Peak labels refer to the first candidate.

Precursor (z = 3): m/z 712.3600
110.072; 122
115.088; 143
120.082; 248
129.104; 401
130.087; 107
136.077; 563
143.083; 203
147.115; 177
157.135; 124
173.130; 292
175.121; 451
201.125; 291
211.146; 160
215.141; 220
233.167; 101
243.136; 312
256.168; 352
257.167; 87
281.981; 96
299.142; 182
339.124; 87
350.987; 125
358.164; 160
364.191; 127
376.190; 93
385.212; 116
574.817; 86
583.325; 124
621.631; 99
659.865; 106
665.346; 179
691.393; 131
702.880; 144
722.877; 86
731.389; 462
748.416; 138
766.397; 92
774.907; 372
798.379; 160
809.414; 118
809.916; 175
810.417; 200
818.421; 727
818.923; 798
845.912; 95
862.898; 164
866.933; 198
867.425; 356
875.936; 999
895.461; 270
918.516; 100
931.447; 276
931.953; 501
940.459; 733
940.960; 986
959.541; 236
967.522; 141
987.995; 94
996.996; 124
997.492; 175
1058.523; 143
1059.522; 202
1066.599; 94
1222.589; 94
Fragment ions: 175.12 (y1 +R) | 702.88 (y11++) | 731.39 (y12++ +G) | 774.91 (y13++ +S) | 818.42 (y14++ +S) | 875.94 (y15++ +D) | 940.46 (y16++ +E) | 997.00 (y17++ +L) | 143.08 (b2 +AA) | 256.17 (b3 +L) | 385.21 (b4 +E) | 722.88 (y12-NH3++) | 766.40 (y13-NH3++) | 809.41 (y14-H2O++) | 809.92 (y14-NH3++) | 866.93 (y15-H2O++) | 867.43 (y15-NH3++) | 931.45 (y16-H2O++) | 931.95 (y16-NH3++) | 988.00 (y17-H2O++) | 115.09 (a2) | 215.14 (int LE-CO) | 243.14 (int LE) | 358.16 (int LED) | 810.42 (y14-NH3++ 13C) | 818.92 (y14++ 13C) | 940.96 (y16++ 13C) | 997.49 (y17++ 13C)
Rank 1: AALEDSSGSSELQEIMRRR
Conf.: fairly high
Chemical formula: C85H147N29O33S; Theoretical neutral mass: 2134.0437 Da; Matched intensity: 62%; Bond coverage: 8 of 18; Protein match: Epidermal growth factor receptor kinase substrate 8 (EPS8, Q12929); Location: 782-800; Protein's organism: Homo sapiens; Measured neutral mass: 2134.058 Da; Residues whose order the peaks leave open: S9-R18

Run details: The sample was prepared from Homo sapiens. Digested with trypsin. Fragmentation type: HCD.